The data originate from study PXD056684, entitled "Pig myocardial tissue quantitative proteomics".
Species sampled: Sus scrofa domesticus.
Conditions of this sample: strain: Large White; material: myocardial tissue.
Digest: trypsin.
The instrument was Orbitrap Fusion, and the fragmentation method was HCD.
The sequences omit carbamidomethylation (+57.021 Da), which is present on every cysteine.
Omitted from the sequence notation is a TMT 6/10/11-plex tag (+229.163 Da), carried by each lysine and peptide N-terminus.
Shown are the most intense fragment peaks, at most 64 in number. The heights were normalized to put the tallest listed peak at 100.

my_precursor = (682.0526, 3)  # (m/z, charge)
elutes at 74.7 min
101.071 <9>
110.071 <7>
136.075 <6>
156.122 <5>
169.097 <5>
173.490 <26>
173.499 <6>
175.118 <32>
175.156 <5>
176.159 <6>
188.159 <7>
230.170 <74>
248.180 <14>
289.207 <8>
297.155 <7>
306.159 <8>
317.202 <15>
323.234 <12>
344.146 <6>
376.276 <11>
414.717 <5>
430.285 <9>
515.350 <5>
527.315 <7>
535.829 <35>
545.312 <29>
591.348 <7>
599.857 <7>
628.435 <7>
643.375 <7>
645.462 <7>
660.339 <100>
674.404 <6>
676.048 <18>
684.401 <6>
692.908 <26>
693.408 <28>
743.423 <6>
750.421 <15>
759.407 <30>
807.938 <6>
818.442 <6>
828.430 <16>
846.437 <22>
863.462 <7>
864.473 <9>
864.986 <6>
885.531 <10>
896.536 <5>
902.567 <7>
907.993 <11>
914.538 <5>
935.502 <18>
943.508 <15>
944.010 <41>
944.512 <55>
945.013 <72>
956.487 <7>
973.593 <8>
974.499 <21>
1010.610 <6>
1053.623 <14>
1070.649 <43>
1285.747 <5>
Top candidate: SLDDVSQPAQELKR
Conf.: firm, 99%
PTMs: only the fixed ones | Formula: C82[13C]8H152N22[15N]2O29 | Calculated mass: 2043.1366 Da | Order taken from the database: Q10-E11, L12-K13
Fragment annotation: 175.118 = y1, 645.462 = y3, 323.234 = y3++, 902.567 = y5, 973.593 = y6, 1070.649 = y7, 535.829 = y7++, 599.857 = y8++, 1285.747 = y9, 643.375 = y9++, 692.908 = y10++, 750.421 = y11++, 807.938 = y12++, 864.473 = y13++, 317.202 = b1, 430.285 = b2, 545.312 = b3, 660.339 = b4, 759.407 = b5, 846.437 = b6, 974.499 = b7, 515.350 = y2-NH3, 628.435 = y3-NH3, 885.531 = y5-NH3, 1053.623 = y7-NH3, 527.315 = y7-NH3++, 591.348 = y8-NH3++, 684.401 = y10-NH3++, 828.430 = b6-H2O, 956.487 = b7-H2O, 289.207 = a1, 818.442 = a6, 676.048 = precursor-H2O+++, 169.097 = internal PA, 297.155 = internal QPA, 344.146 = internal LDD, 896.536 = internal PAQELK, 101.071 = Q immonium, 230.170 = cleaved tag, 693.408 = y10++ 13C